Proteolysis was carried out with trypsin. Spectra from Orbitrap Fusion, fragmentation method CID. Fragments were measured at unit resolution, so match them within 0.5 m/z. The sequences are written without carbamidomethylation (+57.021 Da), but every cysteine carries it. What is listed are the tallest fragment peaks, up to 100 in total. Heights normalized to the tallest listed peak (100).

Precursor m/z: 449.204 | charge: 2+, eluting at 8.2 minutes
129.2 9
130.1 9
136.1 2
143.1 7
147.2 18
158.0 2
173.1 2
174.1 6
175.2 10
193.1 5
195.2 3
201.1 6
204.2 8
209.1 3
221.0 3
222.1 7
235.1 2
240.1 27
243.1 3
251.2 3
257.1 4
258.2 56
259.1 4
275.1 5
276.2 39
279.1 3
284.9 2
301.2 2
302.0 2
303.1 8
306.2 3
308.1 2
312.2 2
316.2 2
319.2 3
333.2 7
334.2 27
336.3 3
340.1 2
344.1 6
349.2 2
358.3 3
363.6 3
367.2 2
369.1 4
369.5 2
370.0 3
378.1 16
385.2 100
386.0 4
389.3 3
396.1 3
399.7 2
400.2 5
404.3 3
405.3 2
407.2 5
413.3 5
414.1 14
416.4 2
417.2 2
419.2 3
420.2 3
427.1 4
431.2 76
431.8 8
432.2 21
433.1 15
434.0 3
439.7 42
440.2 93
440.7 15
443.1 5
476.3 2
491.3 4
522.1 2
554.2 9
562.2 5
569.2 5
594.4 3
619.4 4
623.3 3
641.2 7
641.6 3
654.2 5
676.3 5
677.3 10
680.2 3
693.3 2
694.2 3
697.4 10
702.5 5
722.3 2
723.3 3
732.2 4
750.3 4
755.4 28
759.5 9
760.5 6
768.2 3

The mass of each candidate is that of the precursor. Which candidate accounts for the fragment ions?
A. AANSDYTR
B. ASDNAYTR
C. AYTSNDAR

A, that is, AANSDYTR. Matched b and y ion counts: 12 for A, 7 for B and 6 for C.

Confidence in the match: confident
Explained peaks:
mz,ion
175.2,y1
276.2,y2
554.2,y4
755.4,y6
378.1,y6(2+)
143.1,b2
257.1,b3
344.1,b4
723.3,b7
158.0,y1-17
258.2,y2-18
623.3,y5-18
240.1,b3-17
431.2,a5
440.2,parent-18(2+)
136.1,Imm-Y